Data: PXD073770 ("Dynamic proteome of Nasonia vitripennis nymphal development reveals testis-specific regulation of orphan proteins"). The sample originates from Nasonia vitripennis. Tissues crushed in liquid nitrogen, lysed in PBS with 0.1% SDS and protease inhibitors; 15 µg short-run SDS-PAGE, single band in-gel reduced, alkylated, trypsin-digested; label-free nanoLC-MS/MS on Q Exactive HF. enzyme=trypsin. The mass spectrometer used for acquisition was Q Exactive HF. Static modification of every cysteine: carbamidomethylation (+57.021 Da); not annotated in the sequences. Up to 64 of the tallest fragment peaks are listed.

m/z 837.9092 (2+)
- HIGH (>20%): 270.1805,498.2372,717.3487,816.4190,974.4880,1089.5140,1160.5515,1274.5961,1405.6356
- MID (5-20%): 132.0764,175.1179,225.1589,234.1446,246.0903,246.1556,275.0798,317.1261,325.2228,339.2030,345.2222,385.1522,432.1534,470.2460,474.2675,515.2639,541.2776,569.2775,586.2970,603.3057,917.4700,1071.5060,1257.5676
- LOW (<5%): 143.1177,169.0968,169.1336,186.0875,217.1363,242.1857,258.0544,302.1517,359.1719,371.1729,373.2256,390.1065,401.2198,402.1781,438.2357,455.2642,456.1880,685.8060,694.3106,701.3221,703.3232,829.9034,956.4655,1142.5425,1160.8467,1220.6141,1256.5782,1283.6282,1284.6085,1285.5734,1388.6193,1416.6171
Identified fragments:
175.1179 → y1
246.1556 → y2
345.2222 → y3
474.2675 → y4
603.3057 → y5
717.3487 → y6
816.4190 → y7
917.4700 → y8
974.4880 → y9
1089.5140 → y10
1160.5515 → y11
1274.5961 → y12
1405.6356 → y13
703.3232 → y13++
270.1805 → b3
401.2198 → b4
515.2639 → b5
586.2970 → b6
701.3221 → b7
956.4655 → y9-H2O
1071.5060 → y10-H2O
1142.5425 → y11-H2O
1256.5782 → y12-H2O
1257.5676 → y12-NH3
1388.6193 → y13-NH3
694.3106 → y13-H2O++
498.2372 → b5-NH3
569.2775 → b6-NH3
242.1857 → a3
373.2256 → a4
186.0875 → internal-NA
246.0903 → internal-MN
302.1517 → internal-GIM
317.1261 → internal-MNA
359.1719 → internal-IMN
432.1534 → internal-MNAD
What it could be: {"VGIMNADGTVNEEVAR": "very strong"}
Mods: none | Elemental formula: C68H115N21O26S | Monoisotopic mass: 1673.8043 Da | Precursor error: -0.3 ppm | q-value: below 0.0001 | Measured neutral mass: 1673.804 Da